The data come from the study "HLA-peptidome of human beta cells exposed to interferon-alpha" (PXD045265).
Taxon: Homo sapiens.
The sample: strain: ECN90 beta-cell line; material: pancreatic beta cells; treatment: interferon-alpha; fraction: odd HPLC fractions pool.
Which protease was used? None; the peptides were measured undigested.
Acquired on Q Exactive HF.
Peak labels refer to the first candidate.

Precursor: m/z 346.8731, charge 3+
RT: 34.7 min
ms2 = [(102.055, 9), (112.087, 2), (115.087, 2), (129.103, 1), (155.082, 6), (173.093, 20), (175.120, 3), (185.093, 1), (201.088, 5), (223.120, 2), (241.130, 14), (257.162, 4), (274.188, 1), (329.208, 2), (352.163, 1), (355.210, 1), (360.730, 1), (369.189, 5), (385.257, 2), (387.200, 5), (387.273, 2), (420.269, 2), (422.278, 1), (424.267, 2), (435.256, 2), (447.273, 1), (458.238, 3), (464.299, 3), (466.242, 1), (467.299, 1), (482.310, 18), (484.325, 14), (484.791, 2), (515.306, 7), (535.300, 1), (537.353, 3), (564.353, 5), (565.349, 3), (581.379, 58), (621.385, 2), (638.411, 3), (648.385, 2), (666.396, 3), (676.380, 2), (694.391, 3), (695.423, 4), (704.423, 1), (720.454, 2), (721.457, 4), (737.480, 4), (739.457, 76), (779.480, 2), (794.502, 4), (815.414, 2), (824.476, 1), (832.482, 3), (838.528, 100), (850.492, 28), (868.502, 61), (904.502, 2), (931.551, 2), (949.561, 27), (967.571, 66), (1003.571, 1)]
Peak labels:
- 838.528: y7
- 967.571: y8
- 581.379: y5
- 949.561: y8-18
- 173.093: a2
- 484.325: y4
- 102.055: imm E
- 564.353: y5-17
- 201.088: b2
- 387.200: int ETR
- 369.189: int ETR-18
- 737.480: y6
- 257.162: y2-17
- 458.238: b4
- 464.299: int RPPI
- 720.454: y6-17
- 387.273: y3
- 112.087: imm R-17
- 904.502: b8-17
- 355.210: int TRP
- 467.299: y4-17
- 274.188: y2
- 360.730: y6-17(2+)
Candidate: AETRPPIRV (prob. 0.99)
Chemical formula: C45H79N15O13
Precursor mass error: -0.7 ppm
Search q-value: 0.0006